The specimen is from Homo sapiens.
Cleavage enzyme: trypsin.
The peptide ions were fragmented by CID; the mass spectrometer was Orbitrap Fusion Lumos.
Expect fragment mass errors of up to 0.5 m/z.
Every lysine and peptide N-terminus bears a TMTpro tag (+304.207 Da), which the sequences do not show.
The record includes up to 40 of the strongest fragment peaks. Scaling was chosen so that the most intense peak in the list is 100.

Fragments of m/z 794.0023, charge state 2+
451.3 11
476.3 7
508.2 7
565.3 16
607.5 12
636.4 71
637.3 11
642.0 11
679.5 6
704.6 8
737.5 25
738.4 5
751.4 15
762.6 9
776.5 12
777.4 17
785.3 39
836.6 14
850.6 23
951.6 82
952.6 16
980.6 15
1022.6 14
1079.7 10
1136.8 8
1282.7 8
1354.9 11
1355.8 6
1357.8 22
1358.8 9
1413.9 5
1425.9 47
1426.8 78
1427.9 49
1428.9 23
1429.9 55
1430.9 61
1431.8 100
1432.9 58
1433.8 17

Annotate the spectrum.
951.6 b3 | 636.4 y4 | 785.3 parent-H2O++ | 737.5 b1 | 850.6 y6 | 565.3 y3 | 952.6 b3 13C | 751.4 y5 | 1022.6 b4 | 836.6 b2 | 451.3 y1 | 637.3 y4 13C | 1079.7 b5 | 1136.8 b6 | 508.2 y2 | 738.4 b1 13C

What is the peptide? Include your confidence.
KVDAGGK
Posterior probability: 99%
Competing matches: n/a

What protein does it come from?
Large ribosomal subunit protein eL6 (RPL6, Q02878), residues 20 to 26.

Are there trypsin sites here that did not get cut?
No cut occurred after K1, so the count is 1.

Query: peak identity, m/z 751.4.
Peak at m/z 751.4, assigned y5: the last 5 residues (DAGGK), charge 1+.